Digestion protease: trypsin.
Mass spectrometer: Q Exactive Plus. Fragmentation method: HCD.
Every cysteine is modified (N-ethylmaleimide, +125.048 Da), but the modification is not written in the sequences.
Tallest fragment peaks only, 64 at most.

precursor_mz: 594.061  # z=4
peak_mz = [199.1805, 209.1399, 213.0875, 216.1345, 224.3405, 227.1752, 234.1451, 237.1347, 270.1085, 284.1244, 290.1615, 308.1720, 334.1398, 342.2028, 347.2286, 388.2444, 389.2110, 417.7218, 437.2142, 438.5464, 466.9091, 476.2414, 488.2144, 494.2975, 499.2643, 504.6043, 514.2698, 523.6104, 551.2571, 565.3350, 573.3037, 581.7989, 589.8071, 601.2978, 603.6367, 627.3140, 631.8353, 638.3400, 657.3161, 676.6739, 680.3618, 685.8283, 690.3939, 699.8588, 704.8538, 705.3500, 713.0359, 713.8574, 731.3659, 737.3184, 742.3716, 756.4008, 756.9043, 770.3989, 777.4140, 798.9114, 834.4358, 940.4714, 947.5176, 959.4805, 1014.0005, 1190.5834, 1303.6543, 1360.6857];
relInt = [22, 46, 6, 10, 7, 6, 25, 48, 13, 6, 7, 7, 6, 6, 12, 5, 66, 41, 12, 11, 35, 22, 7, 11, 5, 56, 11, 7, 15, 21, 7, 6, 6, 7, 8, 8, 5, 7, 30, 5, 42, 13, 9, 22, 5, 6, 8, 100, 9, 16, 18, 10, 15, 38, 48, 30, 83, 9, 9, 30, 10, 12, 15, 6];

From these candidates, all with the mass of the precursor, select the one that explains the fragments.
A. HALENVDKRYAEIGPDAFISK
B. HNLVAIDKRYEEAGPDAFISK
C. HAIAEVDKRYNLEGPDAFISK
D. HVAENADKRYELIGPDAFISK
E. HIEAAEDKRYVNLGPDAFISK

Option D, HVAENADKRYELIGPDAFISK.

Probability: 99%
Fragment assignments: 234.1451 y2+, 347.2286 y3+, 494.2975 y4+, 565.3350 y5+, 680.3618 y6+, 777.4140 y7+, 389.2110 y7++, 834.4358 y8+, 417.7218 y8++, 947.5176 y9+, 713.0359 y19+++, 237.1347 b2+, 308.1720 b3+, 437.2142 b4+, 551.2571 b5+, 737.3184 b7+, 657.3161 b11++, 438.5464 b11+++, 713.8574 b12++, 476.2414 b12+++, 770.3989 b13++, 798.9114 b14++, 603.6367 b16+++, 940.4714 b17++, 627.3140 b17+++, 1014.0005 b18++, 216.1345 y2-H2O+, 290.1615 b3-H2O+, 704.8538 b12-H2O++, 705.3500 b12-NH3++, 209.1399 a2+, 589.8071 prec-NH3++++, 199.1805 internal LI-CO, 213.0875 internal PD, 227.1752 internal LI, 270.1085 internal GPD, 284.1244 internal PDA, 334.1398 internal DAF